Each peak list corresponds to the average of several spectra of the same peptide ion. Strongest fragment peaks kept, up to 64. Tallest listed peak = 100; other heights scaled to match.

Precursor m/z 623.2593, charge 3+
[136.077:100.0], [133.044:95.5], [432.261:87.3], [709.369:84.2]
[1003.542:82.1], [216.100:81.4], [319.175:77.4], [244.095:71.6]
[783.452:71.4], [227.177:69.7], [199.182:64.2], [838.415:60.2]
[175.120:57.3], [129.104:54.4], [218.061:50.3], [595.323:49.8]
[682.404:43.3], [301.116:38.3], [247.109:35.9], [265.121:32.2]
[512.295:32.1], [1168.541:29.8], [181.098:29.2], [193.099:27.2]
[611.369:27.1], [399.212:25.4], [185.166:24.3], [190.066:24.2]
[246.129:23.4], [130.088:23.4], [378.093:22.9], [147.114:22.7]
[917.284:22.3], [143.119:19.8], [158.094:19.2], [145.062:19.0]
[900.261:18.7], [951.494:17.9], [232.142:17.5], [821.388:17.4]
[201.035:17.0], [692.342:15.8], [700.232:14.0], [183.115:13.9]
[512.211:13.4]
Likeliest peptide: C[Carbamidomethyl]GC[Carbamidomethyl]GQHGC[Carbamidomethyl]IENYLSGR
Conf.: near certain
Lower-ranked matches: none
Modifications: carbamidomethylation on C1, carbamidomethylation on C3 and carbamidomethylation on C8
Intensity explained: 57%
From protein: N-acetyl-D-glucosamine kinase (nagK, P75959)
Location: 177-192
Taxon: Escherichia coli
Stretches of unproven order: C1-G2, G4-H6, G7-C8
Fragment ions:
[136.077:100.0] "imm(Y)", [133.044:95.5] "a1", [432.261:87.3] "y4", [709.369:84.2] "y6"
[1003.542:82.1] "?", [216.100:81.4] "int EN-CO", [319.175:77.4] "y3", [244.095:71.6] "int EN"
[783.452:71.4] "?", [227.177:69.7] "?", [199.182:64.2] "?", [838.415:60.2] "y7"
[175.120:57.3] "y1", [129.104:54.4] "?", [218.061:50.3] "b2", [595.323:49.8] "y5"
[682.404:43.3] "?", [301.116:38.3] "?", [247.109:35.9] "?", [265.121:32.2] "?"
[512.295:32.1] "?", [1168.541:29.8] "y10", [181.098:29.2] "?", [193.099:27.2] "?"
[611.369:27.1] "?", [399.212:25.4] "?", [185.166:24.3] "?", [190.066:24.2] "a2"
[246.129:23.4] "?", [130.088:23.4] "?", [378.093:22.9] "b3", [147.114:22.7] "?"
[917.284:22.3] "b8", [143.119:19.8] "?", [158.094:19.2] "y1-NH3", [145.062:19.0] "int SG"
[900.261:18.7] "b8-NH3", [951.494:17.9] "y8", [232.142:17.5] "y2", [821.388:17.4] "y7-NH3"
[201.035:17.0] "?", [692.342:15.8] "y6-NH3", [700.232:14.0] "b6", [183.115:13.9] "?"
[512.211:13.4] "?"

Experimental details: Sample origin: Escherichia coli. Peptide fragmentation: HCD.